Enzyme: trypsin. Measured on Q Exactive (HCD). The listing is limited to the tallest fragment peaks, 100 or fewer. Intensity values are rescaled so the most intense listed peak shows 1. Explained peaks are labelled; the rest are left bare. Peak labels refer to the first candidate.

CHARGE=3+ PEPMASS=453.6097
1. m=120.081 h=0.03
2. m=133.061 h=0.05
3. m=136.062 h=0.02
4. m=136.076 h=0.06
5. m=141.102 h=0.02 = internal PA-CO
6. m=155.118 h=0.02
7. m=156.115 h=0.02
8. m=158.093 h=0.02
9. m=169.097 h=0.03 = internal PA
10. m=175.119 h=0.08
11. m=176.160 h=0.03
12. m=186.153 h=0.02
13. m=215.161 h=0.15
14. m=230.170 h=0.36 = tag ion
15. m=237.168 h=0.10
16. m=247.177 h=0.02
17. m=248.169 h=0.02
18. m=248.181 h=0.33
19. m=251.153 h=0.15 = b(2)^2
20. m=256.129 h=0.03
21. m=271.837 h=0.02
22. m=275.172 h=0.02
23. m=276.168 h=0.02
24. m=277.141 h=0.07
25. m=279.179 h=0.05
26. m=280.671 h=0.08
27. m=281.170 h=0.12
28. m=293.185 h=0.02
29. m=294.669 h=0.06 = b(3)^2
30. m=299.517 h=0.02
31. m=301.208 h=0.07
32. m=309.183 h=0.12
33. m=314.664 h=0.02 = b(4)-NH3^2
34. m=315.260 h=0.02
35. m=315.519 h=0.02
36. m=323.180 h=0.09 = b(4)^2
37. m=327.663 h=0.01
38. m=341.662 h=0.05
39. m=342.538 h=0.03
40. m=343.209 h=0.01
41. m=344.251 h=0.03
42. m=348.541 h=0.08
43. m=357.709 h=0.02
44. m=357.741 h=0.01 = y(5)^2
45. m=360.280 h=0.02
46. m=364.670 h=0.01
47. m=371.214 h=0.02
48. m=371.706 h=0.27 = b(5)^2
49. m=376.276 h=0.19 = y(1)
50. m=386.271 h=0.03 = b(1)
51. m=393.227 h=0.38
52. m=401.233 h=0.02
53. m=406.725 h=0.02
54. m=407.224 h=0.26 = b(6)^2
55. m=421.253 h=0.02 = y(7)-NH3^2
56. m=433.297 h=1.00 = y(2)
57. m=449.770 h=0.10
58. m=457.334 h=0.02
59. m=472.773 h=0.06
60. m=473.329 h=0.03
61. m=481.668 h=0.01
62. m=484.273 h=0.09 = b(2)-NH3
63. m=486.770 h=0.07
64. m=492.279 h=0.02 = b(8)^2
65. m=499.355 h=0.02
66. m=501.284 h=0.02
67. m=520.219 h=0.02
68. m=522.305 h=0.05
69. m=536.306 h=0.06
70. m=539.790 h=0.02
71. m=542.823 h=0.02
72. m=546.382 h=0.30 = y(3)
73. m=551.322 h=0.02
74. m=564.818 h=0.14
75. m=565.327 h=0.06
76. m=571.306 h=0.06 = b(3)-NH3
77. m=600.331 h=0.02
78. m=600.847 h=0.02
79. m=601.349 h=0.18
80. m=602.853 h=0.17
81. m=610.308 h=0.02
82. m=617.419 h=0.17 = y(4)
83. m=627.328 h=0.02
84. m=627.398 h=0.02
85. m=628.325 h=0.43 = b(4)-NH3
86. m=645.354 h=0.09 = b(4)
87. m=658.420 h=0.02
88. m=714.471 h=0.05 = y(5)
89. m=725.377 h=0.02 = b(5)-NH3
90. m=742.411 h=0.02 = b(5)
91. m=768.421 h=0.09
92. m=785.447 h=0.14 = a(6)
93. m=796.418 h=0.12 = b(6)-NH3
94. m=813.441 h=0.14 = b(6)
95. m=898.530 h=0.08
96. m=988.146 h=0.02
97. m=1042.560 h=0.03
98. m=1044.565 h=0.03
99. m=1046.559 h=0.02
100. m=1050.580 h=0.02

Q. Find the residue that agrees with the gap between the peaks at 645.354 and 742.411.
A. Measured gap 97.057 versus residue mass 97.053: a match to proline (P).

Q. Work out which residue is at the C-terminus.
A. K, lysine.

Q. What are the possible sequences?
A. [+229.1629]-RDSGPAIGK[+229.1629] (prob. 0.99)